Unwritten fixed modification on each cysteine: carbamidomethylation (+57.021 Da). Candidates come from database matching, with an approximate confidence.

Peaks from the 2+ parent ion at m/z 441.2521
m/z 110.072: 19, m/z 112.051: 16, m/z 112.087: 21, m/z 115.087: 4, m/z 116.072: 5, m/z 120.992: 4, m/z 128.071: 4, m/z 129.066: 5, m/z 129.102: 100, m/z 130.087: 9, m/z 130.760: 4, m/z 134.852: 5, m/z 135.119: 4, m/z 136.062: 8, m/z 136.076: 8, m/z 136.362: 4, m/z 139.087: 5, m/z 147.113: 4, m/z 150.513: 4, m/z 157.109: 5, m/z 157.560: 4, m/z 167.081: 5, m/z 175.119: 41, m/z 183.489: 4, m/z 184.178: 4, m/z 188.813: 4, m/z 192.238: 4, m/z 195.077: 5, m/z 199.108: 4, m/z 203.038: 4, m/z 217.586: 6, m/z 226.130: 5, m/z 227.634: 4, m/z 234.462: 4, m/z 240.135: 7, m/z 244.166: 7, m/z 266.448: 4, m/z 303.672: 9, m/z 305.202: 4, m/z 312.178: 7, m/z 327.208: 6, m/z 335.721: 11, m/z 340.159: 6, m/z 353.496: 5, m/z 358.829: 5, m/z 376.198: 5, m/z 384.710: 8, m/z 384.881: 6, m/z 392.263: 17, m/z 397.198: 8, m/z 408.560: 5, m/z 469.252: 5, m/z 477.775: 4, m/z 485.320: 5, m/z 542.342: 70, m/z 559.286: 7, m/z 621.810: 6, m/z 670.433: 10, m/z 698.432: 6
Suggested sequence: LKGS[Phospho]IKR
Probability: 65%
Competing matches: LKGS[Phospho]LKR, probability 35%
Neutral mass: 880.490 Da
Ions assigned for the first candidate: 542.342 -> y_5-98, 175.119 -> y_1, 112.087 -> imm. R-17, 392.263 -> prec-98^2, 335.721 -> y_6-98^2, 670.433 -> y_6-98, 384.710 -> y_6^2, 485.320 -> y_4-98, 157.109 -> y_1-18, 376.198 -> y_6-17^2, 305.202 -> b_6-98^2

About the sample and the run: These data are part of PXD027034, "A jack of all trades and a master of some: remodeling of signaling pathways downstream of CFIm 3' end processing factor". The sample was sourced from Homo sapiens. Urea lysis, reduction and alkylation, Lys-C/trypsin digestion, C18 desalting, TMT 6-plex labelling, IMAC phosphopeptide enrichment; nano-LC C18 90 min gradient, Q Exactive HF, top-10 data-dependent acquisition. Data acquired on Q Exactive HF.